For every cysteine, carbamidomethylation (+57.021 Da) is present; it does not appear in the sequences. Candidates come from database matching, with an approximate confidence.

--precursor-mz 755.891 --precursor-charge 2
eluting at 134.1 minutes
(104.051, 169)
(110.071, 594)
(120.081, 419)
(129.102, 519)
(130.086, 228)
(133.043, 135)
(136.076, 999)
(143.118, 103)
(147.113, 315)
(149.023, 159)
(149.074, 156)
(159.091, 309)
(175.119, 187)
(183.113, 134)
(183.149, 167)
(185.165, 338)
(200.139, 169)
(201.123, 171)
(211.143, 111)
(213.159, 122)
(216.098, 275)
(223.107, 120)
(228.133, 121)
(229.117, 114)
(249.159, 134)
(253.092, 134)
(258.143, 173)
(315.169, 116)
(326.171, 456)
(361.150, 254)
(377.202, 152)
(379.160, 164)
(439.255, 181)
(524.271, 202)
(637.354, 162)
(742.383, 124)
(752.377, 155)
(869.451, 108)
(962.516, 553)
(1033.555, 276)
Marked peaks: 147.113 = y1, 377.202 = y3, 524.271 = y4, 637.354 = y5, 752.377 = y6, 962.516 = y8, 1033.555 = y9, 379.160 = b3, 129.102 = y1-H2O, 130.086 = y1-NH3, 258.143 = y2-H2O, 361.150 = b3-H2O, 223.107 = a2, 183.149 = int PL-CO, 200.139 = int QV-CO, 201.123 = int LD-CO, 211.143 = int PL, 216.098 = int SQ, 228.133 = int QV, 229.117 = int LD, 326.171 = int PLD, 439.255 = int PLDL, 120.081 = immonium F, 136.076 = immonium Y
Leading candidate: YSQVAPLDLFTEK
Posterior probability: 99%
Could also be: none
Molecular formula: C70H107N15O22; Backbone bonds with an ion: 8 of 12; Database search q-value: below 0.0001; Taxon: Schistosoma mansoni; Observed mass: 1509.767 Da; Order not fixed by the main ion series: Y1-Q3, P6-L7, T11-E12

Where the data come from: Biological source: Schistosoma mansoni. The sample: material: male posterior third (back end); time: adult, 45 days after mouse infection; sex: male. Digestion enzyme: trypsin.